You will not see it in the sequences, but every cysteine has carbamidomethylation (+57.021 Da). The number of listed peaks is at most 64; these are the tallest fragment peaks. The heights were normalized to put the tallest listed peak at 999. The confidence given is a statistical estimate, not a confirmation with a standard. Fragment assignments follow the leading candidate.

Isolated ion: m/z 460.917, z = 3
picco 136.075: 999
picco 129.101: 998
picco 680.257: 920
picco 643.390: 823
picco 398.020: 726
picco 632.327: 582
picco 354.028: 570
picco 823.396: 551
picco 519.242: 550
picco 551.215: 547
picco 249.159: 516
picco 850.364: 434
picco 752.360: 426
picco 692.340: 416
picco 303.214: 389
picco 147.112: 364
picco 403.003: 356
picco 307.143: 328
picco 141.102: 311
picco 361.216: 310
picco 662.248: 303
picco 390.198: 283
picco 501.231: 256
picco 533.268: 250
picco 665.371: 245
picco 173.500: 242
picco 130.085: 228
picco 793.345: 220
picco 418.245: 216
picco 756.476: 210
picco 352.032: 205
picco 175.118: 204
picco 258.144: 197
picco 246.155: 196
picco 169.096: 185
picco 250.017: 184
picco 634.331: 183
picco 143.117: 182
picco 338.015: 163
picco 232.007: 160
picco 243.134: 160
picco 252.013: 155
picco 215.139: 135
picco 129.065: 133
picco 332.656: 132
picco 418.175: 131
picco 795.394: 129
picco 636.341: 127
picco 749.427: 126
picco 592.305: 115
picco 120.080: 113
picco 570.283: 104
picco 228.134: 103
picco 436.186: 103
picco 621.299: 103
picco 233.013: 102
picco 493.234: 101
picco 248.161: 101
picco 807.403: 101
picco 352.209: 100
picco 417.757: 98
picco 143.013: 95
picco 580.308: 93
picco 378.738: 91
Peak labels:
147.112: y1
390.198: y3
519.242: y4
632.327: y5
795.394: y6
570.283: y9^2
634.331: y10^2
749.427: b6
129.101: y1-H2O
130.085: y1-NH3
258.144: y2-H2O
501.231: y4-H2O
136.075: immonium Y
Interpretation: LKKDTYLENEK, probability 0.99
Elemental formula: C61H101N15O21
Matched intensity: 27%
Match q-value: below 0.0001
Organism: Mus musculus
Observed mass: 1379.729 Da
Looks chimeric with: AGLEDECK, 2+, precursor 461.20. Ions: b2 129.065, y2 307.143, y3 436.186, y4 551.215, y5 680.257, y6 793.345, y7 850.364

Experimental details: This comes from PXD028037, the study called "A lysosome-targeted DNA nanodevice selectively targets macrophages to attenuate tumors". Source species: Mus musculus. The enzyme used for digestion was trypsin. Acquisition: HCD on Orbitrap Fusion Lumos.